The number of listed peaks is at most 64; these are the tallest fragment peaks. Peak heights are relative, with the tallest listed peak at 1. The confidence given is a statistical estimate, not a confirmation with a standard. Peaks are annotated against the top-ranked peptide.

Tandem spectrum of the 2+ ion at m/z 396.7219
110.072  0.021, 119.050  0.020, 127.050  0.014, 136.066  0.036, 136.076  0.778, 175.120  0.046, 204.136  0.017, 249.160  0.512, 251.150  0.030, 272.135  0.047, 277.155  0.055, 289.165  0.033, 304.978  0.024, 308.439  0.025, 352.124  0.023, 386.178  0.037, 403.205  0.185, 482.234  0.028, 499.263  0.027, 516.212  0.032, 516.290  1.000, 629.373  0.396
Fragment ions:
175.120: y1+
289.165: y2+
403.205: y3+
516.290: y4+
629.373: y5+
277.155: b2+
272.135: y2-NH3+
386.178: y3-NH3+
499.263: y4-NH3+
249.160: a2+
136.076: imm Y
Candidate sequences: {"YLINNR": 0.99}
Calculated monoisotopic mass: 791.4290 Da
Error: +0.3 ppm
Share of listed intensity explained: 92%
Bond coverage: 5 of 5
Precursor neutral mass: 791.429 Da
Order not shown by the fragments: none

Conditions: The sample originates from Homo sapiens. The sample was digested using trypsin. The peptide ions were fragmented by HCD.